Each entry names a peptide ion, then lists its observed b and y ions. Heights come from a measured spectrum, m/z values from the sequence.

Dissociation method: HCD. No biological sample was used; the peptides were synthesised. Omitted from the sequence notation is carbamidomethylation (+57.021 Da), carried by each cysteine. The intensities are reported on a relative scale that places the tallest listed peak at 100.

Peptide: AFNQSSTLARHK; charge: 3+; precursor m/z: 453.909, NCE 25
571.307 (I=100) = y10++
219.113 (I=14) = b2
450.257 (I=12) = y8++
514.286 (I=12) = y9++
644.841 (I=11) = y11++
899.506 (I=3) = y8
147.113 (I=2) = y1
406.741 (I=2) = y7++
511.310 (I=2) = y4
333.156 (I=1) = b3
812.474 (I=1) = y7

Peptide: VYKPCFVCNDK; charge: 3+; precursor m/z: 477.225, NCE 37
536.213 (I=100) = y4
1039.434 (I=79) = y8
520.220 (I=59) = y8++
782.350 (I=42) = y6
635.282 (I=40) = y5
942.381 (I=37) = y7
376.183 (I=31) = y3
262.140 (I=25) = y2
147.113 (I=18) = y1
584.268 (I=17) = y9++
584.768 (I=10) = b9++
263.139 (I=6) = b2
471.694 (I=4) = y7++
795.386 (I=3) = b6
648.317 (I=2) = b5
318.145 (I=1) = y5++

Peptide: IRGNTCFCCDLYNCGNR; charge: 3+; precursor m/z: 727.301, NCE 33
783.320 (I=100) = y6
620.257 (I=78) = y5
702.335 (I=46) = b6
1284.492 (I=44) = b10
849.404 (I=41) = b7
896.404 (I=40) = y7
1171.462 (I=35) = y9
1011.431 (I=34) = y8
506.214 (I=32) = y4
346.183 (I=19) = y3
175.119 (I=18) = y1
1009.434 (I=16) = b8
542.305 (I=15) = b5
1331.493 (I=14) = y10
441.257 (I=9) = b4
270.192 (I=6) = b2
642.750 (I=5) = b10++
1397.576 (I=5) = b11
289.162 (I=4) = y2
425.205 (I=4) = b7++
271.656 (I=3) = b5++
1478.561 (I=3) = y11
351.671 (I=2) = b6++
505.221 (I=2) = b8++
1169.465 (I=2) = b9